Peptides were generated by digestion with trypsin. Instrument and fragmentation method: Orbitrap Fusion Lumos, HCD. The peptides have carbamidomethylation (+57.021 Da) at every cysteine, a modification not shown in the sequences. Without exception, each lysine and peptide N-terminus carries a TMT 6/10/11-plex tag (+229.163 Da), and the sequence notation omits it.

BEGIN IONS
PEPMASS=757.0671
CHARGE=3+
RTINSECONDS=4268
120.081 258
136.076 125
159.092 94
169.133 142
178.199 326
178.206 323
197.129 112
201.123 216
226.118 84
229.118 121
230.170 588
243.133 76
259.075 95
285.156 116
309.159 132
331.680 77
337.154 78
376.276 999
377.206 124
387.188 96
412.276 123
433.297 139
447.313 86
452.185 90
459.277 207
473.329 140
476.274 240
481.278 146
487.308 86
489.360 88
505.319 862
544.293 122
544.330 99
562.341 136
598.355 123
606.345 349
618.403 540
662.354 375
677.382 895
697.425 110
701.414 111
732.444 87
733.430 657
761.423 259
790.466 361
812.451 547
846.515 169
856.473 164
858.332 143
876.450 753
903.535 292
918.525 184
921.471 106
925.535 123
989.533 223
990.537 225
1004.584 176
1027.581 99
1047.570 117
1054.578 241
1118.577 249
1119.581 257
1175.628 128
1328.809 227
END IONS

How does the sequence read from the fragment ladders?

In neutral form, the 3+ precursor at m/z 757.0671 has a mass of 2268.179 Da.

We read the y series from the C-terminus, starting from water plus a proton (19.018):
y1 376.276: +357.258 = K(+229.16)
y2 505.319: +129.043 = E
y3 618.403: +113.084 = L/I
y4 733.430: +115.027 = D
y5 846.515: +113.085 = L/I
y6 903.535: +57.020 = G
y7 1004.584: +101.049 = T
MH+ exceeds the last y ion by 1264.60, corresponding to an unread stretch

b series, N-terminal residue first, counted from a proton (1.007):
b1 377.206: +376.199 = M(+15.99) with the terminal +229.16
b2 476.274: +99.068 = V
b3 662.354: +186.080 = W
b4 761.423: +99.069 = V
b5 876.450: +115.027 = D
b6 989.533: +113.083 = L/I
b7 1118.577: +129.044 = E

Across the two ladders, b 1118.577 to the complement of y 1004.584: 147.03 = M(+15.99)

Peptide match M[+15.9949]VWVDLEM[+15.9949]TGLDIEK; calc. mass 2268.179 Da. These steps cannot tell L from I.

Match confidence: very high
Ion assignments: y1 376.28, y2 505.32, b5 876.45, y4 733.43, cleaved tag 230.17, b5-CH4SO 812.45, y3 618.40, b3 662.35, y6 903.54, b4 761.42, b7 M+1 1119.58, b7 1118.58, b7-CH4SO 1054.58, b2 476.27, b6 M+1 990.54, b6 989.53, int. DL-CO 201.12, y7 1004.58, y5 846.52, b1 377.21, b2-CH4SO 412.28, b3-CH4SO 598.36, b6-CH4SO 925.54, int. DL 229.12, b4-CH4SO 697.43, int. TGLD 387.19, imm W 159.09, y2-H2O 487.31, int. LE 243.13